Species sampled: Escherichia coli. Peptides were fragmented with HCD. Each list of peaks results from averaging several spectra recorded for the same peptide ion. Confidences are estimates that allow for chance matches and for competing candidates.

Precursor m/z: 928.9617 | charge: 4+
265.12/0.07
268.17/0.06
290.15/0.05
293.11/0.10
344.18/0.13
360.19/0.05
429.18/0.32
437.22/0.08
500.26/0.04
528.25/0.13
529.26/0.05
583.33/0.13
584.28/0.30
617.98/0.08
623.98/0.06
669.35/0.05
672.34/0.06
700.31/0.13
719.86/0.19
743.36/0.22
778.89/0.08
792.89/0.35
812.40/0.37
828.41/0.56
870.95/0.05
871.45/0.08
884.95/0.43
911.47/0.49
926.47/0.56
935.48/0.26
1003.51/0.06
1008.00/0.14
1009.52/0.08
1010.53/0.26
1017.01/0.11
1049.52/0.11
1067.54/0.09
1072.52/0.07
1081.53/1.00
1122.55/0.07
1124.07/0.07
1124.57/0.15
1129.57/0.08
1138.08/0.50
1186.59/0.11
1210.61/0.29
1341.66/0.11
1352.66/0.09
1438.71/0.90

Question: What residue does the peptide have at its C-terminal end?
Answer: It is arginine (R).

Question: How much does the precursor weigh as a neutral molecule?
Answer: It is 3711.818 Da, since (m/z − 1.00728) × 4 gives that value.

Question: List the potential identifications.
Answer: RGVQTNMVYHGNQVALTYEIPMAEVVLDFFDR (0.99)

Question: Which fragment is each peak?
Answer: 1081.53 is b19^2, 1438.71 is y12, 828.41 is b15^2, 926.47 is b17-H2O^2, 1138.08 is b20^2, 911.47 is y7, 884.95 is b16^2, 812.40 is y6, 792.89 is b14^2, 429.18 is internal PMAE, 584.28 is y4, 1210.61 is y10, 1010.53 is y8, 935.48 is b17^2, 743.36 is b13^2, 719.86 is y12^2, 1008.00 is b18-H2O^2, 528.25 is internal PMAEV, 1341.66 is y11, 1186.59 is b10, 1017.01 is b18^2, 1049.52 is b9, 293.11 is internal YE, 437.22 is y3, 1122.55 is y9-NH3, 1072.52 is b19-H2O^2, 265.12 is internal TY, 623.98 is b17^3, 290.15 is y2, 529.26 is internal PMAEV+i

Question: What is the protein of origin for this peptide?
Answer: Elongation factor 4 (lepA, P60785), residues 426 to 457.

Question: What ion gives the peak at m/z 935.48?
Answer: That's b17^2 at m/z 935.48, in other words the first 17 residues (RGVQTNMVYHGNQVALT), charge 2+.